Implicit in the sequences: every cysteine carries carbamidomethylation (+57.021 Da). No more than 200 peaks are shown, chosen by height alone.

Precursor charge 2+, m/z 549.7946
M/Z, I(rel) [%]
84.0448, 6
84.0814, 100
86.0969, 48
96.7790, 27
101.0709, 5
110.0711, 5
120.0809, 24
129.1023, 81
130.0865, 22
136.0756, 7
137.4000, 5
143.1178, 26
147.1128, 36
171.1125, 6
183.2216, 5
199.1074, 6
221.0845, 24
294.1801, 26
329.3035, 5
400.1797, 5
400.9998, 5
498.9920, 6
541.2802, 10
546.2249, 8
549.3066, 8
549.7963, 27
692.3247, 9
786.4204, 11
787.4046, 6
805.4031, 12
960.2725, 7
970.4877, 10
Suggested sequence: KGDYEVLFK [very strong, 99%]
Chemical formula: C52H79N11O15 | Calculated monoisotopic mass: 1097.5757 Da | Intensity explained: 72% | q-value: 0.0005 | Protein: Oligopeptide-binding protein AppA (appA, P42061) | Residues: 155-163 | Precursor neutral mass: 1097.575 Da
Fragment ions: 84.08: imm K-NH3 | 129.10: y1-H2O+ | 86.10: imm L/I | 147.11: y1+ | 549.80: parent++ | 294.18: y2+ | 120.08: imm F | 130.09: y1-NH3+ | 805.40: b7+ | 970.49: y8+ | 541.28: parent-NH3++ | 692.32: b6+ | 136.08: imm Y | 84.04: imm E-H2O | 787.40: b7-H2O+

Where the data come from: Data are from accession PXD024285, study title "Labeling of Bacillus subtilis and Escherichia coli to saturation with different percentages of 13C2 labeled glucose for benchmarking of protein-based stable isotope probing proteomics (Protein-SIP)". Organisms in this study: Escherichia coli and Bacillus subtilis subsp. subtilis 6051-HGW. Recorded for this sample: strain: ATCC 6051; material: cells; medium: Bacillus minimal medium with glucose; treatment: glucose-2-13C labeling; dose: 0% 13C2 glucose (natural abundance). Enzyme: trypsin. Instrument: Q Exactive Plus; fragmentation: HCD.